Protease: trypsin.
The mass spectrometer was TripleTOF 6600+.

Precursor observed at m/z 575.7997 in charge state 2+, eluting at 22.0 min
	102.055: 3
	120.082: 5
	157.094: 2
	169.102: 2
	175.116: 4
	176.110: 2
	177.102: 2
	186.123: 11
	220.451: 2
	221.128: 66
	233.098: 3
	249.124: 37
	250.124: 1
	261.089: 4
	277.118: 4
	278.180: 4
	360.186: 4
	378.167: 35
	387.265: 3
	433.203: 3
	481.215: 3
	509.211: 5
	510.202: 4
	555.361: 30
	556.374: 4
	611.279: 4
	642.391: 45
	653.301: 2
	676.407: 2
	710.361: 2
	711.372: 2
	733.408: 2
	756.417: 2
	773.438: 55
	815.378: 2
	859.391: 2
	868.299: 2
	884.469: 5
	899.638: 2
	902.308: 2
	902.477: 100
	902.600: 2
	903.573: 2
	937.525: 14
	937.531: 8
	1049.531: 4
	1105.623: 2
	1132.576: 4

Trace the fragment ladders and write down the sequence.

The precursor, m/z 575.7997 with charge state 2+, has neutral mass 1149.585 Da.

Starting from water plus a proton (19.018), the y series reads from the C-terminus:
y1 175.116: +156.098 = R
y3 387.265: +212.149 = possibly L/I + V (order not shown)
y5 555.361: +168.096 = possibly A + P (order not shown)
y6 642.391: +87.030 = S
y7 773.438: +131.047 = M
y8 902.477: +129.039 = E
y9 1049.531: +147.054 = F
Last y -> MH+ (whole peptide): 101.06 = T

We read the b series from the N-terminus, starting from a proton (1.007):
b2 249.124: +248.117 = possibly F + T (order not shown)
b3 378.167: +129.043 = E
b4 509.211: +131.044 = M

Result: TFEMS<168.096><212.149>R, incomplete where a mass is shown.

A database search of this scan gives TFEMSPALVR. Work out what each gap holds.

PA accounts for the 168.096 gap (calc. 168.090).
LV accounts for the 212.149 gap (calc. 212.152).
Its calculated mass is 1149.585 Da, and the precursor gives 1149.585.

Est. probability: 0.99
Explained peaks: E immonium = 102.06, F immonium = 120.08, y1 = 175.12, a2 = 221.13, EM-28 internal = 233.10, b2 = 249.12, EM internal = 261.09, FE internal = 277.12, y5^2 = 278.18, b3 = 378.17, y3 = 387.27, a4 = 481.22, b4 = 509.21, y5 = 555.36, y6 = 642.39, y7-17 = 756.42, y7 = 773.44, b8-18 = 859.39, y8-18 = 884.47, y8 = 902.48, y9 = 1049.53